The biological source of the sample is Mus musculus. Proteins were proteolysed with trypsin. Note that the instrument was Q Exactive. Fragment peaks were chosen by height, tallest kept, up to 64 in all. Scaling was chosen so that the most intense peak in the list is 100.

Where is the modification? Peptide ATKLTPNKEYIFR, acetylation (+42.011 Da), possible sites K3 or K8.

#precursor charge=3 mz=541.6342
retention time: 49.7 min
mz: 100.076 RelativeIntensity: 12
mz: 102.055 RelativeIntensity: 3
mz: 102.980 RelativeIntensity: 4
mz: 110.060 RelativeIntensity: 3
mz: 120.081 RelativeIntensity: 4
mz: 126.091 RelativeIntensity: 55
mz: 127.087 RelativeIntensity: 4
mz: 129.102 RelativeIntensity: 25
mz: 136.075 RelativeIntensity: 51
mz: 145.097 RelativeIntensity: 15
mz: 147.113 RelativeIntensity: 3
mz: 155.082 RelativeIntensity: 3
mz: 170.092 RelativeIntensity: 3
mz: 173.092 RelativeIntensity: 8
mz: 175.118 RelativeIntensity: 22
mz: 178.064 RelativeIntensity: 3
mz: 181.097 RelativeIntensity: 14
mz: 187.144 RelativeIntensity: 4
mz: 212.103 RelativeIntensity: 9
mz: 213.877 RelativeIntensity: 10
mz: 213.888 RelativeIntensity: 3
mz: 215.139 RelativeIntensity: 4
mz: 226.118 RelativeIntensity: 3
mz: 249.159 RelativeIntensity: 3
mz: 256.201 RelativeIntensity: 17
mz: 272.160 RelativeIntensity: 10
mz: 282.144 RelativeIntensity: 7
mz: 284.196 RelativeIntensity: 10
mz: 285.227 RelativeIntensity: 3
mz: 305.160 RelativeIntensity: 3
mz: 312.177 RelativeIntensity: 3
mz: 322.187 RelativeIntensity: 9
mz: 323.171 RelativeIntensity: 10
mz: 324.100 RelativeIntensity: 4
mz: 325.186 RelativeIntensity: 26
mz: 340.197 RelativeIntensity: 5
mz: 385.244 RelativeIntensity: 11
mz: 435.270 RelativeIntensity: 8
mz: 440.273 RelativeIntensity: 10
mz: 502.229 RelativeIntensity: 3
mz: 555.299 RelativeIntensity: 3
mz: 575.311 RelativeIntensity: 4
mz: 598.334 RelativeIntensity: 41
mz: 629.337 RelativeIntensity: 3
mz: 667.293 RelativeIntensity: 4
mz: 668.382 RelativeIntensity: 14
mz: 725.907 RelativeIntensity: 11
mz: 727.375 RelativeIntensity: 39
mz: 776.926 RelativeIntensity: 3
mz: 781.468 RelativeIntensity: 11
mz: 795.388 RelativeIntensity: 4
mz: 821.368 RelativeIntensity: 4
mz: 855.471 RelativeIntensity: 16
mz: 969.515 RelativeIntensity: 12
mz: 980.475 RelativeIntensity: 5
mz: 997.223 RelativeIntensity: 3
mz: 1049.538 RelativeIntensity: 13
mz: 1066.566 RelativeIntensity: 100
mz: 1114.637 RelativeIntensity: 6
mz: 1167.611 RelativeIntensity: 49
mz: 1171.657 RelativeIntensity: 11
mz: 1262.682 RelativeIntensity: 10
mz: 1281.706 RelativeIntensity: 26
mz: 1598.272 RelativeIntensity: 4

Looking at y_6+ at 855.471, y_8+ at 1066.566 and y_9+ at 1167.611, the match is with K3, not with K8. site: K3 | peptide: ATK(ac)LTPNKEYIFR.

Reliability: almost certain, 99%
Fragment matches: y_8+ 1066.57; immonium K(ac)-NH3 126.09; immonium Y 136.08; y_9+ 1167.61; y_4+ 598.33; y_5+ 727.38; b_3-H2O+ 325.19; y_1+ 175.12; internal-K(ac)L-CO 256.20; y_6+ 855.47; a_2+ 145.10; y_8-NH3+ 1049.54; y_7+ 969.52; internal-TK(ac)L 385.24; y_11++ 725.91; internal-TK(ac) 272.16; internal-K(ac)L 284.20; y_10-H2O+ 1262.68; internal-PN 212.10; y_2+ 322.19; b_2+ 173.09; y_3+ 435.27; internal-PNK 340.20; immonium F 120.08; internal-LT-CO 187.14; internal-LT 215.14; y_2-NH3+ 305.16; b_2-H2O+ 155.08; immonium E 102.06